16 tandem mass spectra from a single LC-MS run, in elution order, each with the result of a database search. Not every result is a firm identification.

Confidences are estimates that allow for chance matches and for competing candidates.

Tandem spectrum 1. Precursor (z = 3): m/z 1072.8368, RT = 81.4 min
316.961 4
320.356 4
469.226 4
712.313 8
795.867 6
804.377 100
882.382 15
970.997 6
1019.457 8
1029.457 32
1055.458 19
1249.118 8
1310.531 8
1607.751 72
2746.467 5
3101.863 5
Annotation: 1607.751: b15, 804.377: b15^2+, 795.867: b15-NH3^2+
Candidates:
- AAGKC(+57.02)TGC(+57.02)EPVYGKKPDDM(+15.99)FYVLYVDSK isolated at M+2, 60%
- anything else, 40%

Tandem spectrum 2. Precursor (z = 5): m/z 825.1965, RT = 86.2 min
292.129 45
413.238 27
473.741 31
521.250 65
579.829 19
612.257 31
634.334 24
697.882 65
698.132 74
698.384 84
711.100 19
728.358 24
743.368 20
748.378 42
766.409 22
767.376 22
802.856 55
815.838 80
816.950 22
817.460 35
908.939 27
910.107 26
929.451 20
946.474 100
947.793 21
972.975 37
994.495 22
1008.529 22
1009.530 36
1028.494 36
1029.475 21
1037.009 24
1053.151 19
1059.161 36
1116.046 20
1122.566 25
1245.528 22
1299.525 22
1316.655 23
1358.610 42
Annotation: 521.250: y5, 634.334: y6, 748.378: y7, 946.474: y9, 473.741: y9^2+, 929.451: y9-NH3
Candidates:
- RLC(+57.02)TAVNEIDKQLGFQHTEEHGYLSSC(+57.02)PTNLGTGMR isolated at M+2, 55%
- anything else, 45%

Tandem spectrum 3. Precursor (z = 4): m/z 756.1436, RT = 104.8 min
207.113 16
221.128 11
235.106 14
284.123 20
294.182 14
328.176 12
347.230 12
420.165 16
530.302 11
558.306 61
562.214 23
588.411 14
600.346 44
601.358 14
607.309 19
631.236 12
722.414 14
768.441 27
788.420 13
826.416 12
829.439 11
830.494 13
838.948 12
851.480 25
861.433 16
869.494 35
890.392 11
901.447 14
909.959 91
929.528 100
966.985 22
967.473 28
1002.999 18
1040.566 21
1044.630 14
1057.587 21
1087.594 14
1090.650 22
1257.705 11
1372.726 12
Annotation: 347.230: y3, 588.411: y5, 929.528: y8, 1057.587: y9, 1257.705: y11, 1372.726: y12, 861.433: y15^2+, 909.959: y16^2+, 966.985: y17^2+, 558.306: b5, 768.441: b7, 869.494: b8, 1087.594: b10, 1040.566: y9-NH3, 901.447: y16-NH3^2+, 851.480: b8-H2O, 284.123: internal PAD, 562.214: internal PADYD
Candidates:
- KQGMLPLTFANPADYDSIQPEDKLSLK isolated at M+2, 80%
- KQGMLPLTFAN(+0.98)PADYDSIQPEDKLSLK isolated at M+1, 5%
The 1 Da shift has two readings: isotope or deamidation.
Protein match: aconitate hydratase (NEMVEDRAFT_v1g179073, A7RKR4)

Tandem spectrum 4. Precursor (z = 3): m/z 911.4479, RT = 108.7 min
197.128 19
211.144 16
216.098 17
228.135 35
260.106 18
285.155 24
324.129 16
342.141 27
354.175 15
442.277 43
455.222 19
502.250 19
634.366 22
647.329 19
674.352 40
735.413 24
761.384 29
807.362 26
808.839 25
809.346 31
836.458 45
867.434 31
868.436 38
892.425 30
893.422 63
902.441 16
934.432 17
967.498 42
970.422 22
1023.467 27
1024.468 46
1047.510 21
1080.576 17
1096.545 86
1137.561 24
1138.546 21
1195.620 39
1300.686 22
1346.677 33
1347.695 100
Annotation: 634.366: y5, 735.413: y6, 836.458: y7, 967.498: y8, 1096.545: y9, 1195.620: y10, 934.432: b8-NH3, 1047.510: b9-NH3
Candidates:
- QLSDLHEQLEQSQVEMTTFQALR isolated at M+1, 70%
- Q(+0.98)LSDLHEQLEQSQVEMTTFQALR, 5%
- QLSDLHEQ(+0.98)LEQSQVEMTTFQALR, 5%
- anything else, 20%
The 1 Da shift has two readings: isotope or deamidation.

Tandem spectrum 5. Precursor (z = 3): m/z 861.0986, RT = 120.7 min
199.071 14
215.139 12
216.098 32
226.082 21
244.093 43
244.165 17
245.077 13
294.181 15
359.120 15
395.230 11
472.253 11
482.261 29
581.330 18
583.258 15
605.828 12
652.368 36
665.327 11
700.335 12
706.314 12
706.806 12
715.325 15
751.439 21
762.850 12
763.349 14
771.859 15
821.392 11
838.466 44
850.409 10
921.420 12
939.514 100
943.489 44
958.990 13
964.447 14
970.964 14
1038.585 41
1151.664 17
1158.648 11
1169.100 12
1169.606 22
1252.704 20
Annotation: 294.181: y2, 395.230: y3, 482.261: y4, 581.330: y5, 652.368: y6, 751.439: y7, 838.466: y8, 939.514: y9, 1038.585: y10, 1151.664: y11, 1252.704: y12, 1169.100: y21^2+, 244.093: b2, 359.120: b3, 583.258: b10^2+, 771.859: b13^2+, 821.392: b14^2+, 226.082: b2-H2O, 706.314: b12-H2O^2+, 706.806: b12-NH3^2+, 762.850: b13-H2O^2+, 763.349: b13-NH3^2+, 216.098: a2, 215.139: internal TL, 245.077: internal ED, 1169.606: y21^2+ 13C
Candidates:
- NEDEDSPHKLYTLVTSVAVSTFK isolated at M+1, 99%
Modifications: none; Formula: C114H178N28O40; Monoisotopic mass: 2579.2755 Da; Explained intensity: 74%; Protein match: Large ribosomal subunit protein eL31 (NEMVEDRAFT_v1g235042, A7S786); Order not fixed by the main ion series: N1-E2, E4-L10, F22-K23

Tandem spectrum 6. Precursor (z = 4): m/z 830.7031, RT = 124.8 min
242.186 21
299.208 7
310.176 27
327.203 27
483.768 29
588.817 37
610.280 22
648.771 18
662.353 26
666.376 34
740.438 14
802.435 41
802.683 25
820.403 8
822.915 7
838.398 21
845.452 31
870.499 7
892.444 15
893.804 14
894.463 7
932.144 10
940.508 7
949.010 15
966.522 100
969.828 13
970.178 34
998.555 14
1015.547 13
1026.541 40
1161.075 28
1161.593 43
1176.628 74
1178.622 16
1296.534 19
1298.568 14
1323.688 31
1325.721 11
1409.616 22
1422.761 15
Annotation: 310.176: y2, 610.280: y5, 838.398: y7, 1176.628: y10, 588.817: y10^2+, 1323.688: y11, 662.353: y11^2+, 1422.761: y12, 1161.075: y20^2+, 893.804: y23^3+, 932.144: y24^3+, 969.828: y25^3+, 1026.541: y27^3+, 242.186: b2, 299.208: b3, 870.499: b8, 949.010: b17^2+, 998.555: b18^2+, 940.508: b17-NH3^2+
Candidates:
- IKGILDVMKPC(+57.02)QDVLSVVFPIKLDNGEYK isolated at M+1, 90%
Modifications: carbamidomethylation on C11; Formula: C151H248N36O43S2; Monoisotopic mass: 3317.7767 Da; Explained intensity: 45%; Protein match: Glutamate dehydrogenase (NEMVEDRAFT_v1g243194, A7S6F3); Order not fixed by the main ion series: I1-K2, V7-M8, P10-V17, P20-K22, L23-D24, N25-E27, Y28-K29

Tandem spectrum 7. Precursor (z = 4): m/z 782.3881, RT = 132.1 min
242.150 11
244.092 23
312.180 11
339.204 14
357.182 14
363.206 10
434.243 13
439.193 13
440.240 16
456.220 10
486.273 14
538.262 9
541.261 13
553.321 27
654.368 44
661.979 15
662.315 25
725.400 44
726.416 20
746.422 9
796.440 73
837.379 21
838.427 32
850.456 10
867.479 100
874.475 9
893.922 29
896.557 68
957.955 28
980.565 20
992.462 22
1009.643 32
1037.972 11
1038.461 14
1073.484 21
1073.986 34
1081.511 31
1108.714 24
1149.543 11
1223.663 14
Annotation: 312.180: y2, 440.240: y3, 553.321: y4, 654.368: y5, 725.400: y6, 363.206: y6^2+, 796.440: y7, 867.479: y8, 434.243: y8^2+, 980.565: y9, 486.273: b4, 746.422: b6, 874.475: b7, 1149.543: b9, 837.379: b14^2+, 893.922: b15^2+, 957.955: b16^2+, 1037.972: b17^2+, 1073.484: b18^2+, 850.456: y8-NH3, 242.150: internal LQ, 339.204: internal PLQ, 1073.986: b18^2+ 13C
Candidates:
- FPLQFLQC(+57.02)DMANHALQC(+57.02)AIAAATLQHR isolated at M+1, 98%
Modifications: carbamidomethylation on C8 and carbamidomethylation on C17; Formula: C136H213N41O38S3; Monoisotopic mass: 3124.5157 Da; Explained intensity: 61%; Protein match: Transportin-3 (NEMVEDRAFT_v1g174976, A7SW84); Order not fixed by the main ion series: F1-Q4, F5-L6, C8-D9, M10-A14, H26-R27

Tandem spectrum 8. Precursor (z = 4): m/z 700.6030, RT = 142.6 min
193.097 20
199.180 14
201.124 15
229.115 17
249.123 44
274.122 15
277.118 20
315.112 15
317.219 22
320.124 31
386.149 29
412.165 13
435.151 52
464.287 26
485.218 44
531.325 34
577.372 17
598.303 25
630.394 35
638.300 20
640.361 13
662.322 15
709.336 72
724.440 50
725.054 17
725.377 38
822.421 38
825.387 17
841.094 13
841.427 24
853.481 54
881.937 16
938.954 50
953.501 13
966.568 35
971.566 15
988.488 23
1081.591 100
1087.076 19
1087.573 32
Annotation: 638.300: y5, 709.336: y6, 822.421: y7, 841.094: y24^3+, 277.118: b2, 825.387: b16^2+, 881.937: b17^2+, 938.954: b18^2+, 988.488: b19^2+, 249.123: a2, 841.427: y24^3+ 13C
Candidates:
- FEGLAAHDAMVELHGALNVIAC(+57.02)SLMK isolated at M+2, 90%
Modifications: carbamidomethylation on C22; Formula: C122H197N33O36S3; Monoisotopic mass: 2796.3761 Da; Explained intensity: 29%; Order not fixed by the main ion series: F1-E2, G3-A16, C22-K26

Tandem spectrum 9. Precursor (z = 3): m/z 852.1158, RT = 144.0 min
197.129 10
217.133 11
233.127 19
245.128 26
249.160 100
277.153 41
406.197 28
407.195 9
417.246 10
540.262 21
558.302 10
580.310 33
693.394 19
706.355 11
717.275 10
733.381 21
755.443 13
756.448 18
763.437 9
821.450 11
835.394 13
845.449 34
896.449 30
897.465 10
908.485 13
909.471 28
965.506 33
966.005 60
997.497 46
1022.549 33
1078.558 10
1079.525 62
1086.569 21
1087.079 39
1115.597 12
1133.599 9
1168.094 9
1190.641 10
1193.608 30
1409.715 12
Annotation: 706.355: y6, 835.394: y7, 1079.525: y9, 540.262: y9^2+, 1086.569: y18^2+, 1087.079: b19-H2O^2+, 845.449: p-H2O^3+
Candidates:
- GLLPFVEAEKYLLPFELAC(+57.02)QSK isolated at M+2, 60%
- anything else, 40%

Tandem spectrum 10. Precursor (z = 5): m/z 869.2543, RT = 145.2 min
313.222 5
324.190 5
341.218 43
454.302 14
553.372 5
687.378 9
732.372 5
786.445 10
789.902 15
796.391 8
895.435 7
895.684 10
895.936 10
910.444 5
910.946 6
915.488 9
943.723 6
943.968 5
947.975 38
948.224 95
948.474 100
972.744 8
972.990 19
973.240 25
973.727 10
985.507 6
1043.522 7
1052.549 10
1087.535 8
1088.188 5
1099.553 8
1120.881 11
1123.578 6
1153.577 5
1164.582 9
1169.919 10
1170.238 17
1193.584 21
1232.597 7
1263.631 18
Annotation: 687.378: y6, 786.445: y7, 915.488: y8, 1052.549: y9, 1123.578: y10, 985.507: y17^2+, 1099.553: y19^2+, 1232.597: y21^2+, 1120.881: y29^3+, 1193.584: y31^3+, 1263.631: y33^3+, 341.218: b3, 454.302: b4, 553.372: b5, 324.190: b3-NH3, 313.222: a3
Candidates:
- NLLLVPIAFTSDHIETLHELDIEYAQELAHEVGVENIR isolated at M+1, 90%
Modifications: none; Formula: C195H306N50O62; Monoisotopic mass: 4340.2329 Da; Explained intensity: 30%; Protein match: Ferrochelatase (NEMVEDRAFT_v1g186132, A7S629); Order not fixed by the main ion series: N1-L3, P6-I7, A8-F9, T10-L17, H18-E19, L20-D21, I22-L28, G33-R38

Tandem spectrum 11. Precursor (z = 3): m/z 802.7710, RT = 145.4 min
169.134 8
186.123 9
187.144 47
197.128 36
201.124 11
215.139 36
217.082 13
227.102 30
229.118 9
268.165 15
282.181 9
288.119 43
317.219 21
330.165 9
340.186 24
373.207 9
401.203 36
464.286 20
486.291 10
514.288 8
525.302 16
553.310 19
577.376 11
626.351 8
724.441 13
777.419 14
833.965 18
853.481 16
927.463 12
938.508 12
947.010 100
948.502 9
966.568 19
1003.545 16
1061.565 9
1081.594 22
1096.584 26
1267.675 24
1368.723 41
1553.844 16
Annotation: 317.219: y3, 464.286: y4, 577.376: y5, 724.441: y6, 966.568: y8, 1081.594: y9, 1267.675: y10, 1368.723: y11, 833.965: y13^2+, 947.010: y15^2+, 1003.545: y16^2+, 1096.584: y18^2+, 215.139: b2, 401.203: b4, 514.288: b5, 853.481: b8, 1553.844: b13, 777.419: b13^2+, 938.508: y15-NH3^2+, 197.128: b2-H2O, 268.165: b3-H2O, 187.144: a2, 373.207: a4, 486.291: a5, 201.124: internal DL-CO, 227.102: internal PE, 229.118: internal DL, 288.119: internal TAD, 340.186: internal LPE, 525.302: internal PELK(+57.02), 626.351: internal PELK(+57.02)T
Candidates:
- LTADLPELK(+57.02)TWDLEFLFGIK, 75%
- anything else, 25%

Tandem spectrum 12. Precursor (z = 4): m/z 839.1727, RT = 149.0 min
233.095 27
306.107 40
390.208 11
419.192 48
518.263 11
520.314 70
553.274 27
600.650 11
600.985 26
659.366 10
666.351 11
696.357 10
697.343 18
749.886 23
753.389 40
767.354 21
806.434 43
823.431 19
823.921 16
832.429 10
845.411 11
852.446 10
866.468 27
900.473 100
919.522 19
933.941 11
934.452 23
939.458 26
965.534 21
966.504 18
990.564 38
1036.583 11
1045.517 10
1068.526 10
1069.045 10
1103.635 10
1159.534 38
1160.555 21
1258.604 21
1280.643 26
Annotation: 520.314: y4, 823.431: y14^2+, 900.473: y16^2+, 600.650: y16^3+, 600.985: y16^3+ 13C
Candidates:
- SMLALFDPTLEGFMPGPVSEEEDKLVPLYK isolated at M+1, 60%
- anything else, 40%

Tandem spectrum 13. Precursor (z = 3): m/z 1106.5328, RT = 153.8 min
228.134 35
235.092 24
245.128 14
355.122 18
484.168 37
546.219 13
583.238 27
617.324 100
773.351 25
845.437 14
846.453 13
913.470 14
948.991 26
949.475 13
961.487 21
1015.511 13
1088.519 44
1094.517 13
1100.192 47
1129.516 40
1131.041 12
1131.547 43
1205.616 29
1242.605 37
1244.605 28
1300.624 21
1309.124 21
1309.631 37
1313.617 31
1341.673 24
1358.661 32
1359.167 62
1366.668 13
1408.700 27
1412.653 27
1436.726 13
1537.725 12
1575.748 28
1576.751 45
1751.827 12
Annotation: 1131.041: y18^2+, 1244.605: y20^2+, 1309.124: y21^2+, 1358.661: y22^2+, 1300.624: y21-NH3^2+, 355.122: b3-NH3, 484.168: b4-NH3, 583.238: b5-NH3, 1100.192: p-NH3^3+, 1131.547: y18^2+ 13C, 1309.631: y21^2+ 13C, 1359.167: y22^2+ 13C
Candidates:
- QNEEVVENIC(+57.02)VLFSELVEYDEIRETMK isolated at M+2, 55%
- anything else, 45%

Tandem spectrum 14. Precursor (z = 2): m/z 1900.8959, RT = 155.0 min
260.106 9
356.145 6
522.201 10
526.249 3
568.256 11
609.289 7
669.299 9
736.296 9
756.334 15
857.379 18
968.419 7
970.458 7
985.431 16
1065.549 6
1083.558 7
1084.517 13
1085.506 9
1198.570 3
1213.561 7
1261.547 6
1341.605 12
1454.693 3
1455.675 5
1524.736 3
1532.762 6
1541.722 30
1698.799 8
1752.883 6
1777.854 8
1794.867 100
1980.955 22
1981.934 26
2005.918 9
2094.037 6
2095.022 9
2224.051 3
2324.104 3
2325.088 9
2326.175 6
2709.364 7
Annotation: 568.256: y5, 669.299: y6, 756.334: y7, 857.379: y8, 985.431: y9, 1084.517: y10, 1213.561: y11, 1341.605: y12, 1454.693: y13, 1541.722: y14, 1794.867: y17, 1980.955: y18, 2094.037: y19, 2324.104: y21, 260.106: b2, 522.201: b4, 736.296: b6, 1261.547: b11, 968.419: y9-NH3, 1777.854: y17-NH3, 356.145: internal PEE, 526.249: internal PEEGL, 2325.088: y21 13C
Candidates:
- C(+57.02)VFDVDPEEGLTLTELWPGVSIQEVQTSTGC(+57.02)GFK isolated at M+2, 99%
Modifications: carbamidomethylation on C1 and carbamidomethylation on C31; Formula: C167H256N40O57S2; Monoisotopic mass: 3797.7804 Da; Explained intensity: 72%; Protein match: Succinyl-CoA:3-ketoacid-coenzyme A transferase (NEMVEDRAFT_v1g180278, A7RNT1); Order not fixed by the main ion series: C1-V2, F3-D4, V5-D6, P7-L11, T12-L13, T14-E15, P18-V20, G30-K34

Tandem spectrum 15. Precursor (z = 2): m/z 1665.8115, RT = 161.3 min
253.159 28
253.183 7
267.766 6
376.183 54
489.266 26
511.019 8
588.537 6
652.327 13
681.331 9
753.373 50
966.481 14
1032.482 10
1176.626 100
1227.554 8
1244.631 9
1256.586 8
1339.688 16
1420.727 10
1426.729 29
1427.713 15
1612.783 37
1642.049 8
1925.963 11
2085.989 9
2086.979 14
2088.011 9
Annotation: 376.183: y4, 489.266: y5, 652.327: y6, 753.373: y7, 966.481: y9, 1176.626: y11, 1339.688: y12, 1426.729: y13, 1612.783: y15, 1925.963: y18, 2085.989: y19, 1032.482: b9, 1244.631: b11, 2086.979: y19 13C
Candidates:
- VTAEQTSWELVC(+57.02)SLLGESYPINVTYIGDGK isolated at M+1, 85%
- anything else, 15%
Modifications: carbamidomethylation on C12; Formula: C148H229N35O50S; Monoisotopic mass: 3328.6173 Da; Explained intensity: 76%; Protein match: Propionyl-CoA carboxylase alpha chain, mitochondrial (NEMVEDRAFT_v1g171935, A7SLP5); Order not fixed by the main ion series: V1-E9, L10-V11, S13-L15, G16-E17, P20-I21, N22-V23, G27-K30

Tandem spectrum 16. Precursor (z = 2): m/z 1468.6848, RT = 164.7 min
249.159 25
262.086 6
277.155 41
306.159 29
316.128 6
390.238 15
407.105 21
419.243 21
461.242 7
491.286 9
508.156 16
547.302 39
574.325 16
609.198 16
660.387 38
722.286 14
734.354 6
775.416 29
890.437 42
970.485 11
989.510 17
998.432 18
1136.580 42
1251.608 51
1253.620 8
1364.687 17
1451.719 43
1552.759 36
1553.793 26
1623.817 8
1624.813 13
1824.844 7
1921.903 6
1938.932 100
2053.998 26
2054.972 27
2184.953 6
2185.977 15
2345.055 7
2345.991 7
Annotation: 306.159: y2, 419.243: y3, 547.302: y5, 660.387: y6, 775.416: y7, 890.437: y8, 989.510: y9, 1136.580: y10, 1251.608: y11, 1364.687: y12, 1451.719: y13, 1552.759: y14, 1623.817: y15, 1938.932: y17, 277.155: b2, 390.238: b3, 491.286: b4, 998.432: b8, 1824.844: y16-NH3, 1921.903: y17-NH3, 574.325: b5-H2O, 734.354: b6-H2O, 249.159: a2, 262.086: internal TC(+57.02), 316.128: internal PW(+31.99), 407.105: internal C(+57.02)MD, 508.156: internal TC(+57.02)MD, 1624.813: y15 13C
Candidates:
- YIITTC(+57.02)MDPW(+31.99)ATSIDFVDDLGAIMR, 90%
Modifications: carbamidomethylation on C6 and dioxidation on W10; Formula: C129H198N30O42S3; Monoisotopic mass: 2935.3442 Da; Explained intensity: 81%; Protein match: Uncharacterized protein (NEMVEDRAFT_v1g208016, A7S7J3); Order not fixed by the main ion series: Y1-I2, T5-D8, P9-W10, G21-A22, M24-R25

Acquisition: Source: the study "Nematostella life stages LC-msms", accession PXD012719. The biological source of the sample is Nematostella vectensis. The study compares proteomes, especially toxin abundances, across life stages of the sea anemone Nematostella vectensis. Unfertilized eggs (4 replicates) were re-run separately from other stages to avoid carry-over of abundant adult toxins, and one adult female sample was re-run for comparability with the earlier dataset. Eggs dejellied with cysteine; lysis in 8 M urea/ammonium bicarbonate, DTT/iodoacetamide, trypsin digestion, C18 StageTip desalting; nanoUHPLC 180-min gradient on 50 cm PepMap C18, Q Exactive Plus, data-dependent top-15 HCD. The digesting enzyme was trypsin. The fragments were produced by HCD.